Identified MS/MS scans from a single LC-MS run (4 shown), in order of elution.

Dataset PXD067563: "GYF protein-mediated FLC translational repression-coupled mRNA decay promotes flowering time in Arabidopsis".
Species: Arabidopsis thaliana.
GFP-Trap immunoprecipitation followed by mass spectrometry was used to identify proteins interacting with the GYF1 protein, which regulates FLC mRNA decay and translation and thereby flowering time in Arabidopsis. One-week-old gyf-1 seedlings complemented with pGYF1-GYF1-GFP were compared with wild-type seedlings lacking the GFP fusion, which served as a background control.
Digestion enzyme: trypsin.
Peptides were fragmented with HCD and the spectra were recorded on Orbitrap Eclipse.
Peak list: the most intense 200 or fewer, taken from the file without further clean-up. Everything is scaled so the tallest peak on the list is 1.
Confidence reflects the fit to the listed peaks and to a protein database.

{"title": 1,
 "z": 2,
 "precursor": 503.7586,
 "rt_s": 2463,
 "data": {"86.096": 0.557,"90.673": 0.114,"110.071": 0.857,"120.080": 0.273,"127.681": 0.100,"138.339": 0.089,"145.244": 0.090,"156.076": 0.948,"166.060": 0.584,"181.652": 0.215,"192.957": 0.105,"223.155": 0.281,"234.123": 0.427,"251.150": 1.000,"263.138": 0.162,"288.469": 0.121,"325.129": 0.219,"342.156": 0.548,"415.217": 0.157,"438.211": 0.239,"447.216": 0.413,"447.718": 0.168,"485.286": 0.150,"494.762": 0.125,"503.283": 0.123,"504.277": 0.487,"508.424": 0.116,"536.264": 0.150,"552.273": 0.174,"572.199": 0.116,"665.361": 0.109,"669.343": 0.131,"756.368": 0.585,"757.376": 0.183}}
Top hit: IHSVLDWH
Assignment confidence: 0.99
Precursor mass error: -0.6 ppm
Cleavages seen: 4 of 7
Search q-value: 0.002
Peak identities: 86.096 Imm-L/I; 110.071 Imm-H; 156.076 y1; 223.155 a2; 251.150 b2; 342.156 y2; 415.217 internal SVLD; 438.211 y7-H2O++; 447.216 y7++; 447.718 y7++ iso1; 665.361 b6; 756.368 y6; 757.376 y6 iso1

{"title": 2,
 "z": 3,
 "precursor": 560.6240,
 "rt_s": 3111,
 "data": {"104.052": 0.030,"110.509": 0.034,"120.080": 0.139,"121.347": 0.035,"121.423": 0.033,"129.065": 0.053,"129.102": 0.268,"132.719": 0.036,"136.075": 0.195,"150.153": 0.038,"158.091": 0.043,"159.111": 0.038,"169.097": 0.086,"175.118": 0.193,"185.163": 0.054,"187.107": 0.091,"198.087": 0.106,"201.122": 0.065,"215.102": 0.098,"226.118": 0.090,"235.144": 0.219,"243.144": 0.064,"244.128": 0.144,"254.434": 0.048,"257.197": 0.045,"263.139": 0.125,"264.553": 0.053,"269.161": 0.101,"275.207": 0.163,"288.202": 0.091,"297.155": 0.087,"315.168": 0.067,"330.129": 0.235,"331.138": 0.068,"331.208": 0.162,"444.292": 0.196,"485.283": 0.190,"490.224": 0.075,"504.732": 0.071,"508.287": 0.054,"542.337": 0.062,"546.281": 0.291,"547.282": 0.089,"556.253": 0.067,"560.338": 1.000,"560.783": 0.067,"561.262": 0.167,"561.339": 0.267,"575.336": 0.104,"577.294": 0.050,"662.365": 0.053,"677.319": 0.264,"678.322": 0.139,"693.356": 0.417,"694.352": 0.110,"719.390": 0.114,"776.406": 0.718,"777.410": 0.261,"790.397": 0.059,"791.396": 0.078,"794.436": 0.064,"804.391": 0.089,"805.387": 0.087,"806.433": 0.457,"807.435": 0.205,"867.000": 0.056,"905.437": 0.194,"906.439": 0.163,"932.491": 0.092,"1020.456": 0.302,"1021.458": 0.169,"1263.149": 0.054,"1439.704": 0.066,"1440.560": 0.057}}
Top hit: YVLDQQGVGGSMIGVR isolated at M+1
Assignment confidence: 0.99
Cleavages seen: 10 of 15
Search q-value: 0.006
Peak identities: 104.052 Imm-M; 136.075 Imm-Y; 158.091 y1-NH3; 175.118 y1; 235.144 a2; 263.139 b2; 331.208 y3; 444.292 y4; 575.336 y5; 662.365 y6; 719.390 y7; 776.406 y8; 777.410 y8 iso1; 804.391 b7; 805.387 b7 iso1; 932.491 y10

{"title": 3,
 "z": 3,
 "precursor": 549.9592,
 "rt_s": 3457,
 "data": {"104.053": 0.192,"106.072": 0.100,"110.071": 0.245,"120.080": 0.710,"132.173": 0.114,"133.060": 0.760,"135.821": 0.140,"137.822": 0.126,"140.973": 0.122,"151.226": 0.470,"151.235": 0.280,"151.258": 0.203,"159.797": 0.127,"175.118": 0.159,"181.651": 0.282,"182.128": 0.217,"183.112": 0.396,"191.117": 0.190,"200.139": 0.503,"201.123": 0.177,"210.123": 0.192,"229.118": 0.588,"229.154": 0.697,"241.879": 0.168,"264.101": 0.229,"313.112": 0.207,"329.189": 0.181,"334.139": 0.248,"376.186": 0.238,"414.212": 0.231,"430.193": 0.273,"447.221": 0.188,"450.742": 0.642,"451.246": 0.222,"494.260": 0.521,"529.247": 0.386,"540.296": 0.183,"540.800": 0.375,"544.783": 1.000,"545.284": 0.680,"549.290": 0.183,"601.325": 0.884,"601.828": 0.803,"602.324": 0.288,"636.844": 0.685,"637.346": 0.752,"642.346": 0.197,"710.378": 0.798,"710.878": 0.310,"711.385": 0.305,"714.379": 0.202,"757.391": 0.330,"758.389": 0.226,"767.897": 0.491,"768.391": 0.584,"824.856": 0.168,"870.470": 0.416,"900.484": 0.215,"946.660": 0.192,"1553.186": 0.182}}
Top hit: IDFALTSPFGGGRPGR
Assignment confidence: 0.99
Precursor mass error: +1.7 ppm
Cleavages seen: 9 of 15
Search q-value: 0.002
Protein's organism: Arabidopsis thaliana
Peak identities: 120.080 Imm-F; 175.118 y1; 201.123 a2; 229.118 b2; 329.189 y3; 334.139 internal DFA; 376.186 b3; 447.221 b4; 450.742 y9++; 451.246 y9++ iso1; 494.260 y10++; 544.783 y11++; 545.284 y11++ iso1; 601.325 y12++; 601.828 y12++ iso1; 602.324 y12++ iso2; 636.844 y13++; 637.346 y13++ iso1; 710.378 y14++; 710.878 y14++ iso1; 711.385 y14++ iso2; 767.897 y15++; 900.484 y9

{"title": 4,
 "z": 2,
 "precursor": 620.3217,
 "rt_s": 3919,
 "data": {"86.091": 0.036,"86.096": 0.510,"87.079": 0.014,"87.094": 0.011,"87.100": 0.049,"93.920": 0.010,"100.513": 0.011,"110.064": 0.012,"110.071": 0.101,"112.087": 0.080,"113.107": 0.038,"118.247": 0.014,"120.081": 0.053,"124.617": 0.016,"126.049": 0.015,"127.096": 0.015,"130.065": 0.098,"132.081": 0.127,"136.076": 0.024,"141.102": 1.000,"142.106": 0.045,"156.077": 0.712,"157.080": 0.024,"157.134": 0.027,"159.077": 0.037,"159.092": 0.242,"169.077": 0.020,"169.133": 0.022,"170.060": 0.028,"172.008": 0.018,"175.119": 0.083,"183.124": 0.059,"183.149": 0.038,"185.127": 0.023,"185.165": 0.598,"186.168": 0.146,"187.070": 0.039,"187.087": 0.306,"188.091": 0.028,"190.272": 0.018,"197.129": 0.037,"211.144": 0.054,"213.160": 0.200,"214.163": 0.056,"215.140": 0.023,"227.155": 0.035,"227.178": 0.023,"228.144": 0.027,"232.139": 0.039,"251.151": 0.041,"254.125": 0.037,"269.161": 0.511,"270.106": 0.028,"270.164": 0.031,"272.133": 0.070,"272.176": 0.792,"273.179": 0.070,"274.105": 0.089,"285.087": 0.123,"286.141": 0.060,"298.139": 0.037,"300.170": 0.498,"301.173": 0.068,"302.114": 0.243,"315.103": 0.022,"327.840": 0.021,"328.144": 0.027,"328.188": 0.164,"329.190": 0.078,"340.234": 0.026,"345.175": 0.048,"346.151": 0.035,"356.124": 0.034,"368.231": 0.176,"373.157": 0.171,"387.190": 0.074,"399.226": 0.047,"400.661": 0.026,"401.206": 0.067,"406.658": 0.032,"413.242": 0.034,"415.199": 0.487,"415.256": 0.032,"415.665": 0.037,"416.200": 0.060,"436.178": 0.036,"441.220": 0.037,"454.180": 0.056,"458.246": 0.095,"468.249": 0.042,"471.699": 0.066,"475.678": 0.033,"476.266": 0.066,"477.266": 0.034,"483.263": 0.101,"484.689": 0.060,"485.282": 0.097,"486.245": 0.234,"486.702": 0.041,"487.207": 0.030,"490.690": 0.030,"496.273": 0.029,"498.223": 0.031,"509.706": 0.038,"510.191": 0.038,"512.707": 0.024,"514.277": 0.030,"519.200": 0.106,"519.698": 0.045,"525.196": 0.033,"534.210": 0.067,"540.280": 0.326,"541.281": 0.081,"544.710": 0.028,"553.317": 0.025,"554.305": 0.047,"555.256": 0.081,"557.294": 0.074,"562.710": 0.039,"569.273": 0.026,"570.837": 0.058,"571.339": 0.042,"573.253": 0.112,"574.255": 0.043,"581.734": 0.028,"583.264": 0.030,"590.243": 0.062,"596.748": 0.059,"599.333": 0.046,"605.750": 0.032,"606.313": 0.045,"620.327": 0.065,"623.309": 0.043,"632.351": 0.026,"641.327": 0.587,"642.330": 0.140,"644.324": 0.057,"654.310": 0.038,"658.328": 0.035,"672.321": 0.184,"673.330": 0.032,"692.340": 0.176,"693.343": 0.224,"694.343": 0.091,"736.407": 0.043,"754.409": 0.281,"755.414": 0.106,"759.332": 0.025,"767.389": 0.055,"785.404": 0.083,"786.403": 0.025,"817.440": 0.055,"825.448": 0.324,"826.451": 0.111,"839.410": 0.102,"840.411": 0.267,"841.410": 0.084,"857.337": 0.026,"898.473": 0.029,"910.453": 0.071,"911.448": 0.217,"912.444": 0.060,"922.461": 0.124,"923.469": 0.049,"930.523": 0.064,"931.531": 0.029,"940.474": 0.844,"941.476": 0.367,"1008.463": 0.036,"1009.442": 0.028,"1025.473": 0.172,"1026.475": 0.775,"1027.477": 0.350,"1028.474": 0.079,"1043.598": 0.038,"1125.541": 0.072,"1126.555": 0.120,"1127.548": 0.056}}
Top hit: LWDALTGDVLH
Assignment confidence: 0.99
Precursor mass error: -0.6 ppm
Cleavages seen: 9 of 10
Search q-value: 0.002
Peak identities: 86.096 Imm-L/I; 87.100 Imm-L/I iso1; 110.071 Imm-H; 156.077 y1; 157.080 y1 iso1; 157.134 internal AL-CO; 159.077 internal TG; 159.092 Imm-W; 185.127 internal AL; 185.165 internal VL-CO; 186.168 internal VL-CO iso1; 187.070 internal DA; 197.129 internal LT-H2O; 213.160 internal VL; 214.163 internal VL iso1; 215.140 internal LT; 251.151 y2-H2O; 269.161 y2; 270.164 y2 iso1; 272.176 a2; 273.179 a2 iso1; 274.105 internal TGD; 300.170 b2; 301.173 b2 iso1; 302.114 internal WD; 328.188 internal DVL; 329.190 internal DVL iso1; 368.231 y3; 387.190 internal LTGD; 401.206 internal DALT; 415.199 b3; 416.200 b3 iso1; 540.280 y5; 541.281 y5 iso1; 620.327 precursor++; 641.327 y6; 642.330 y6 iso1; 736.407 y7-H2O; 754.409 y7; 755.414 y7 iso1; 825.448 y8; 826.451 y8 iso1; 922.461 y9-H2O; 923.469 y9-H2O iso1; 940.474 y9; 941.476 y9 iso1; 1126.555 y10